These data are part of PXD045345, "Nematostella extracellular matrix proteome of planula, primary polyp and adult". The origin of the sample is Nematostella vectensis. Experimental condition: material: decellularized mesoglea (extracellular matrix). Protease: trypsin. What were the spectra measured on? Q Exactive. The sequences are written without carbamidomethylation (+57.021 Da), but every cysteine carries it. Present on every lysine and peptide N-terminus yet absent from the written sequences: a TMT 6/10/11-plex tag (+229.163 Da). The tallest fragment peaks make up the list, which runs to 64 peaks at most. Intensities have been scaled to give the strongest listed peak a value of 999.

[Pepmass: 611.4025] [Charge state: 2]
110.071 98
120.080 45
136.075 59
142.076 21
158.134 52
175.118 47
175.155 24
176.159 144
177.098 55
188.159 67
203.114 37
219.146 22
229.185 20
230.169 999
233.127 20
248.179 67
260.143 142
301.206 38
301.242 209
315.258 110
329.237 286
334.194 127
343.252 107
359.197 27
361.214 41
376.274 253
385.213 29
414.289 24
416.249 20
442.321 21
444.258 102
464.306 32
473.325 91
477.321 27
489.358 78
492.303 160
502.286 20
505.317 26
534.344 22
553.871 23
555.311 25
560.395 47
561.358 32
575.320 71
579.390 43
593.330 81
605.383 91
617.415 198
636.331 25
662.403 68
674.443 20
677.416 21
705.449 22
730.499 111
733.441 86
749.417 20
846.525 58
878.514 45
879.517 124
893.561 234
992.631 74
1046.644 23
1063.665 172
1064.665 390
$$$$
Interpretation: VYLGALK
P(correct): 99%
Calculated monoisotopic mass: 1220.7898 Da | Bond coverage: 6 of 6 | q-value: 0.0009 | Protein's organism: Nematostella vectensis | Precursor neutral mass: 1220.790 Da | Residues the ladder does not order: none
Marked peaks: [(136.08, "Y immonium"), (230.17, "intact tag"), (301.24, "a(1)"), (329.24, "b(1)"), (376.27, "y(1)"), (464.31, "a(2)"), (489.36, "y(2)"), (492.30, "b(2)"), (560.40, "y(3)"), (605.38, "b(3)"), (617.42, "y(4)"), (662.40, "b(4)"), (705.45, "a(5)"), (730.50, "y(5)"), (733.44, "b(5)"), (846.53, "b(6)"), (893.56, "y(6)")]